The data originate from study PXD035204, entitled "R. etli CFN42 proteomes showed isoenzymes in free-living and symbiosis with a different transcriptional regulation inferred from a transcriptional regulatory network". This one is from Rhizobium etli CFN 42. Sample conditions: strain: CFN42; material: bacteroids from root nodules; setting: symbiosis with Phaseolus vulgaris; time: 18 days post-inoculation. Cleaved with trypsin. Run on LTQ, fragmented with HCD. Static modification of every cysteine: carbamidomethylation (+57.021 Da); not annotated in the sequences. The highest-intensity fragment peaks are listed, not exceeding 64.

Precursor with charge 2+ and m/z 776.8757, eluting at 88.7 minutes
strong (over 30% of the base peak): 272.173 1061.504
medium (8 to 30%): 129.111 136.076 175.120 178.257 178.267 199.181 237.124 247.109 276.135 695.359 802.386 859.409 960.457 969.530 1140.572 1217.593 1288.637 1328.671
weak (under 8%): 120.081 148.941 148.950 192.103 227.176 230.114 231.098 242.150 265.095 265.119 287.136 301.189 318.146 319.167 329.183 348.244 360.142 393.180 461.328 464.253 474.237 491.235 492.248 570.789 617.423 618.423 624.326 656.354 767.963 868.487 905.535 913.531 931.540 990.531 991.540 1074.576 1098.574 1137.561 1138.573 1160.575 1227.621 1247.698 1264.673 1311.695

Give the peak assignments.
ion	m/z
y(1)	175.120
y(2)	272.173
y(7)	802.386
y(8)	859.409
y(9)	960.457
y(10)	1061.504
y(11)	1160.575
y(12)	1217.593
y(13)	1288.637
b(2)	265.119
b(4)	393.180
b(5)	492.248
b(2)-H2O	247.109
b(3)-H2O	318.146
b(5)-H2O	474.237
a(2)	237.124
a(5)	464.253
int(TAG)	230.114
int(TAGV)	329.183
imm F	120.081
imm Y	136.076

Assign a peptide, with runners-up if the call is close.
YTAGVTTGPNGFDPR
Probability correct: 0.99

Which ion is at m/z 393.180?
Identity of m/z 393.180: b(4) - the first 4 residues (YTAG), charge 1+.